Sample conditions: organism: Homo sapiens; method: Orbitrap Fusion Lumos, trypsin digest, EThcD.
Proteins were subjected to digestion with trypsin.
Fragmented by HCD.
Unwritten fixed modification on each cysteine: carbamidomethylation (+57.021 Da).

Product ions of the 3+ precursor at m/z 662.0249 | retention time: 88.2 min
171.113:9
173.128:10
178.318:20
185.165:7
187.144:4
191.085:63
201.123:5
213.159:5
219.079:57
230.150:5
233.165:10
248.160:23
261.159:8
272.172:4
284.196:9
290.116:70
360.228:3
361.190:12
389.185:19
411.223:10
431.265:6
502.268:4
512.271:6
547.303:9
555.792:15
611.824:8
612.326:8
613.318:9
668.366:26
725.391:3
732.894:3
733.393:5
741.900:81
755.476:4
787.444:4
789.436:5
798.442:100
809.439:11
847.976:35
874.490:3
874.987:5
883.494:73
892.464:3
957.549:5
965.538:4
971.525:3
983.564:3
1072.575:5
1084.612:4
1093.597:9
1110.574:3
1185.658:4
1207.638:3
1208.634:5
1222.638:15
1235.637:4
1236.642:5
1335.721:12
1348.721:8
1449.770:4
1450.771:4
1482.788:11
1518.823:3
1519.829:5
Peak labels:
y2	248.160
y3	411.223
y4	512.271
y5	613.318
y7	809.439
y8	965.538
y9	1093.597
y9++	547.303
y10	1222.638
y10++	611.824
y11	1335.721
y11++	668.366
y12	1482.788
y12++	741.900
y13++	798.442
y14++	847.976
y15++	883.494
b2	219.079
b3	290.116
b4	389.185
b5	502.268
y2-H2O	230.150
y12-H2O++	732.894
y12-NH3++	733.393
y13-H2O++	789.436
y15-H2O++	874.490
y15-NH3++	874.987
a2	191.085
a4	361.190
AV internal	171.113
VT-CO internal	173.128
VI-CO internal	185.165
VT internal	201.123
VI internal	213.159
IF-CO internal	233.165
IF internal	261.159
AVI internal	284.196
VIF internal	360.228
AVIF internal	431.265
y10++ M+1	612.326
Call: SMAVIFIEQRPVTTYTK - secure, 99%
Elemental formula: C90H146N22O26S; Share of listed intensity explained: 86%; Bonds covered: 13 of 16; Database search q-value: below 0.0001